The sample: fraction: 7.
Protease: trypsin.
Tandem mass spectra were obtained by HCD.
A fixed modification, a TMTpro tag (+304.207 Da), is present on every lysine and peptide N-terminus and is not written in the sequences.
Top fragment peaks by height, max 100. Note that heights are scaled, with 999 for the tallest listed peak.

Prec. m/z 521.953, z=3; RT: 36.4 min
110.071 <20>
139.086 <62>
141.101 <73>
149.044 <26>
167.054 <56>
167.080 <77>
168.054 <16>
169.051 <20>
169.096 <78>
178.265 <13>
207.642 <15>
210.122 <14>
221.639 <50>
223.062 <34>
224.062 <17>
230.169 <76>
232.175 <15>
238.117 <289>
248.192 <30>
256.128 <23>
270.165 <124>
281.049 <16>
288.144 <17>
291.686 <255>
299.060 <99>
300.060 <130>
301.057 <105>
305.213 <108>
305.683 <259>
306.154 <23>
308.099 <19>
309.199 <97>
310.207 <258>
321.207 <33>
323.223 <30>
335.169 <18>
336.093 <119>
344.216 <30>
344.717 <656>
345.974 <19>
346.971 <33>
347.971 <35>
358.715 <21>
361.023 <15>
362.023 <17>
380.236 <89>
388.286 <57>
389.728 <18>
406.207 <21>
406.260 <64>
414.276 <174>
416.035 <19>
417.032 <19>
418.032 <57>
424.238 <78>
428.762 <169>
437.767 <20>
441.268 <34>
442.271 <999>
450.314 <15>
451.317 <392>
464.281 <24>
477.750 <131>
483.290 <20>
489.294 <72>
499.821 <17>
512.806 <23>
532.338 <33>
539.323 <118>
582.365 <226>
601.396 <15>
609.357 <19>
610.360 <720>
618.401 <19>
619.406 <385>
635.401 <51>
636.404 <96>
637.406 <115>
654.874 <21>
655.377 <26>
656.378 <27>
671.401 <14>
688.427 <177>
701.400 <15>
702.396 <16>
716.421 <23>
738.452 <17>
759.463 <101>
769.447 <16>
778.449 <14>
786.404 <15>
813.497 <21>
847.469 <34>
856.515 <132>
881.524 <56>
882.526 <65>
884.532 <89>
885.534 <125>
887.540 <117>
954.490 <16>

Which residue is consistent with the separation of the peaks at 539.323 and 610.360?
The peaks are 71.037 apart, matching alanine (A) with residue mass 71.037.

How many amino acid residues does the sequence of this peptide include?
9 residues in total.

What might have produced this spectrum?
HPAPAS(+79.97)PAK [almost certain]

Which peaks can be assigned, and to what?
H immonium at 110.071; int PA-CO at 141.101; int PA at 169.096; b(1)++ at 221.639; b(2)++ at 270.165; intact tag at 305.213; b(3)++ at 305.683; y(3)++ at 310.207; int PAS(+79.97) at 336.093; y(4)-H3PO4++ at 344.717; y(5)-H3PO4++ at 380.236; b(5)++ at 389.728; a(1) at 414.276; b(6)-H3PO4++ at 424.238; y(6)-H3PO4++ at 428.762; b(1) at 442.271; y(1) at 451.317; y(7)-H3PO4++ at 464.281; y(6)++ at 477.750; p-H3PO4+++ at 489.294; y(8)-H3PO4++ at 512.806; b(2) at 539.323; a(3) at 582.365; y(3)-H2O at 601.396; b(3) at 610.360; y(3) at 619.406; y(4)-H3PO4 at 688.427; y(5)-H3PO4 at 759.463; b(5) at 778.449; y(4) at 786.404; b(6)-H3PO4 at 847.469; y(6)-H3PO4 at 856.515; y(6) at 954.490

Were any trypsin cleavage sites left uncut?
Zero.

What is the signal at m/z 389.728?
It is b(5)++ at m/z 389.728: the first 5 residues (HPAPA), charge 2+.